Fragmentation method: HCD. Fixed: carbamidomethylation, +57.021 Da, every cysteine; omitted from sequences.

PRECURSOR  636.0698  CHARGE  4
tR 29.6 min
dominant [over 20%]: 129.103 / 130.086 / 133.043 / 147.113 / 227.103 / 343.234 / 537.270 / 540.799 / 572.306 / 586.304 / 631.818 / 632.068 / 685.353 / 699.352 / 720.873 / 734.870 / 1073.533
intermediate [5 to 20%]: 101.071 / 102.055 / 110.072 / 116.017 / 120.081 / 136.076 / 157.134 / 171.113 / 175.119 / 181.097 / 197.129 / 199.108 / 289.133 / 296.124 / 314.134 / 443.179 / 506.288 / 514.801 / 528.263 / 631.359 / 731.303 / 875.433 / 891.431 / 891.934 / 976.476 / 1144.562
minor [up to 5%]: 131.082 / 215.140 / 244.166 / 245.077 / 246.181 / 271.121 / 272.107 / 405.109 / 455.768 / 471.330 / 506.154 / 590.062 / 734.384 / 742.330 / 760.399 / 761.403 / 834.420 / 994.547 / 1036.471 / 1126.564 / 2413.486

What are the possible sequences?
AIRNLREGTCPEAPTDECKPVK, probability 99%

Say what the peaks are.
Imm-E (102.055), y1-H2O (129.103), y1-NH3 (130.086), Imm-C(cam) (133.043), y1 (147.113), a2 (157.134), PT-CO internal (171.113), PT-H2O internal (181.097), PV internal (197.129), PT internal (199.108), PE internal (227.103), DE internal (245.077), y2 (246.181), CK internal (289.133), PTD-H2O internal (296.124), PTD internal (314.134), y3 (343.234), DEC internal (405.109), PTDE internal (443.179), b8^2+ (455.768), y4 (471.330), TDEC internal (506.154), b9^2+ (506.288), y9-H2O^2+ (528.263), y9^2+ (537.270), b10^2+ (586.304), y5 (631.359), p-NH3^4+ (631.818), p-NH3^4+ iso1 (632.068), b12^2+ (699.352), PTDECK internal (731.303), b13^2+ (734.870), y6 (760.399), y7 (875.433), b16^2+ (891.431), b16^2+ iso1 (891.934), y8 (976.476), b9-NH3 (994.547), y9 (1073.533), y10-H2O (1126.564), y10 (1144.562)